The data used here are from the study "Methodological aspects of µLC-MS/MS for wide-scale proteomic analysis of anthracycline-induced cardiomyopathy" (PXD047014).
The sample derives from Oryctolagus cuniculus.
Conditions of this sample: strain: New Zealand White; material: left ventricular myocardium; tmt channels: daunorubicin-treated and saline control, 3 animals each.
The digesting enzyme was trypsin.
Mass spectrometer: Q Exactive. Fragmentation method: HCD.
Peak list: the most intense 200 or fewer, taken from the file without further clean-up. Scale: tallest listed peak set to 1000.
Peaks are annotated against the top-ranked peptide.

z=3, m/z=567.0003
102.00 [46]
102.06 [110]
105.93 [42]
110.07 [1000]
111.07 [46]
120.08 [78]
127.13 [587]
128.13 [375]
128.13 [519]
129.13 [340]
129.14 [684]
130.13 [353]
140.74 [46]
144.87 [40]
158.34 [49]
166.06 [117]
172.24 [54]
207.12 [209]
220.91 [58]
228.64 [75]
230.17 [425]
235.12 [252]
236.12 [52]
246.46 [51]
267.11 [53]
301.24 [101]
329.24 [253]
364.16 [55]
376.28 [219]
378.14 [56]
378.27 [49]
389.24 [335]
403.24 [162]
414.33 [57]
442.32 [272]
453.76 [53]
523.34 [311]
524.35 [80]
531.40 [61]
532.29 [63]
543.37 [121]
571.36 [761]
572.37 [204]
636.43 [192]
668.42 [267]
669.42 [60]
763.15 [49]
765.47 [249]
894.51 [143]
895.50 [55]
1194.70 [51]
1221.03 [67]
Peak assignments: 376.28 is y1 | 523.34 is y2 | 636.43 is y3 | 765.47 is y4 | 894.51 is y5 | 329.24 is b1 | 442.32 is b2 | 571.36 is b3 | 668.42 is b4 | 403.24 is b5(2+) | 532.29 is b7(2+) | 301.24 is a1 | 414.33 is a2 | 543.37 is a3 | 207.12 is internal-PH-28 | 235.12 is internal-PH | 267.11 is internal-HE | 364.16 is internal-EPH | 102.06 is Imm-E | 110.07 is Imm-H | 120.08 is Imm-F | 230.17 is whole tag | 127.13 is reporter | 128.13 is reporter | 128.13 is reporter | 129.13 is reporter | 129.14 is reporter | 130.13 is reporter | 111.07 is Imm-H M+1 | 236.12 is internal-PH M+1 | 524.35 is y2 M+1 | 572.37 is b3 M+1 | 669.42 is b4 M+1
Putative IDs:
1. (+229.16)-VLEPHEELFK(+229.16), probability 0.99
Modified residues: a TMT 6/10/11-plex tag on the N-terminus and a TMT 6/10/11-plex tag on K10 | Calculated monoisotopic mass: 1697.9758 Da | Bonds covered: 9 of 9 | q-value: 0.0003 | From protein: Evolutionarily conserved signaling intermediate in Toll pathway, mitochondrial (ECSIT, G1SLP7) | Residues: 68-77 | Species: Oryctolagus cuniculus